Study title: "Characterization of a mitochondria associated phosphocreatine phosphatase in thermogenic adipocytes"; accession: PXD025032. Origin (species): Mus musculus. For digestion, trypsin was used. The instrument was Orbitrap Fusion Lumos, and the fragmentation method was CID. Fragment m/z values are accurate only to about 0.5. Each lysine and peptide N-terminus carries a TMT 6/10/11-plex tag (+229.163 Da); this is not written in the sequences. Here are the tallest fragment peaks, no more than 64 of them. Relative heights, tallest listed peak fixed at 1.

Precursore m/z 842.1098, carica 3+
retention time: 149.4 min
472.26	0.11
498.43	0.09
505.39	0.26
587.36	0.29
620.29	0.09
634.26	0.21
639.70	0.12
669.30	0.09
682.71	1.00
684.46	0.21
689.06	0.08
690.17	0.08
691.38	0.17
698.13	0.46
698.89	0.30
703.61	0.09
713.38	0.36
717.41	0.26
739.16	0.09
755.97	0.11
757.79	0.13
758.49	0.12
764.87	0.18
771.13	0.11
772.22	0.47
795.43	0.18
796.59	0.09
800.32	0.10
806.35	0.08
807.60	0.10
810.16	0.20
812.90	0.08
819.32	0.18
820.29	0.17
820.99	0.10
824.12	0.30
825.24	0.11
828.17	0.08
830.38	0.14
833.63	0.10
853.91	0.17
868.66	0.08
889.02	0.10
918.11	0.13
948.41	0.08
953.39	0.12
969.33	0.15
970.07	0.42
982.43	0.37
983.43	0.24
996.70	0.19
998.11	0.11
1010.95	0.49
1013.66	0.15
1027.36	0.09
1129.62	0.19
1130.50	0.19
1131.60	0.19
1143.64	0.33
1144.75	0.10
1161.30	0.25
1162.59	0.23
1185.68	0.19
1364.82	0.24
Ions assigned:
m/z 505.39: y2+ +EK
m/z 620.29: y3+ +D
m/z 691.38: y4+ +A
m/z 819.32: y5+ +Q
m/z 982.43: y6+ +Y
m/z 1129.62: y7+ +F
m/z 682.71: y9++ +PH
m/z 755.97: y10++ +F
m/z 472.26: b3+ +NGA
m/z 795.43: b6+ +PII
m/z 1013.66: b8+ +MS
m/z 698.13: b11++ +FPH
m/z 796.59: b6+ M+1
m/z 983.43: y6+ M+1
Shortlist: {"NGAPIIMSFPHFYQADEK with an M+1 precursor": "75%", "N(+0.98)GAPIIMSFPHFYQADEK": "5%", "NGAPIIMSFPHFYQ(+0.98)ADEK": "5%", "anything else": "15%"}
From protein: Lysosome membrane protein 2 (Scarb2, O35114)
Protein positions: 331-348
Organism: Mus musculus
Observed mass: 2523.308 Da (M+1 peak)